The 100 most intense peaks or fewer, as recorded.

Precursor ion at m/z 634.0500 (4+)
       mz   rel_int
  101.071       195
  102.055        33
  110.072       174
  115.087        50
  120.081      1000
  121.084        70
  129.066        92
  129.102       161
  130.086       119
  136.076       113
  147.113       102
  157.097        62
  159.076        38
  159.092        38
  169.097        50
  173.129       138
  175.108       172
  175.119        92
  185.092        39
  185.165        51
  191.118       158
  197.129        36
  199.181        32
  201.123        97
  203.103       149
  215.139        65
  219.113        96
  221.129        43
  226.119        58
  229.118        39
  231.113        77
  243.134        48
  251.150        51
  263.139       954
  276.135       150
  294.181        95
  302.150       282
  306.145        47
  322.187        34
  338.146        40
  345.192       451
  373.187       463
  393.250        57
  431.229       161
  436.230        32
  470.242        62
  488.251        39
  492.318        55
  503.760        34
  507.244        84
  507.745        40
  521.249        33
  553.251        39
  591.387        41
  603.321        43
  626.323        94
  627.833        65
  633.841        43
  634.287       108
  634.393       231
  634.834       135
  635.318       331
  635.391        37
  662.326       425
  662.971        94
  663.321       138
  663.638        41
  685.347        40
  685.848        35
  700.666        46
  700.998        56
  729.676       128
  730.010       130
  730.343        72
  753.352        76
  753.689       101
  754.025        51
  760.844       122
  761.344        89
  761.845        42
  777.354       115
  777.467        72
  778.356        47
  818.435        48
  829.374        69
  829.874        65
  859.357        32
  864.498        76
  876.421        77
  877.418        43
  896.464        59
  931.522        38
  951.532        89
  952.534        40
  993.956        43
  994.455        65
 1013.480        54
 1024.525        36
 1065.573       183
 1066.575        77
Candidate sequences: {"GAFASLSELHC(triox)DKLHVDPENFR": "very likely"}
PTMs: trioxidation on C11 | Elemental formula: C109H165N31O37S | Cleavages seen: 14 of 21 | Precursor neutral mass: 2532.171 Da | Order taken from the database: G1-A2, S7-C11, K13-L14, P18-E19
Fragment matches:
101.07  a_2
102.06  immonium E
110.07  immonium H
120.08  immonium F
121.08  immonium F M+1
129.07  b_2
175.12  y_1
276.14  b_3
306.15  int. FAS
322.19  y_2
436.23  y_3
507.24  y_8++
507.75  y_8++ M+1
627.83  y_10++
662.33  y_5
662.97  y_16+++
685.35  y_11++
685.85  y_11++ M+1
700.67  y_17+++
701.00  y_17+++ M+1
729.68  y_18+++
730.01  y_18+++ M+1
730.34  y_18+++ M+2
753.35  y_19+++
753.69  y_19+++ M+1
754.03  y_19+++ M+2
777.35  y_6
778.36  y_6 M+1
876.42  y_7
877.42  y_7 M+1
993.96  y_16++
994.46  y_16++ M+1
1013.48  y_8

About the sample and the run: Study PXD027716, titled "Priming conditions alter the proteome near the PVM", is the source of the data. The sample derives from Mus musculus. The sample: strain: T. gondii ME49 expressing GFP and luciferase; material: bone marrow-derived dendritic cells; treatment: Toxoplasma gondii infection; time: 2 h post-infection. The digesting enzyme was trypsin. Spectra from Q Exactive HF, fragmentation method HCD.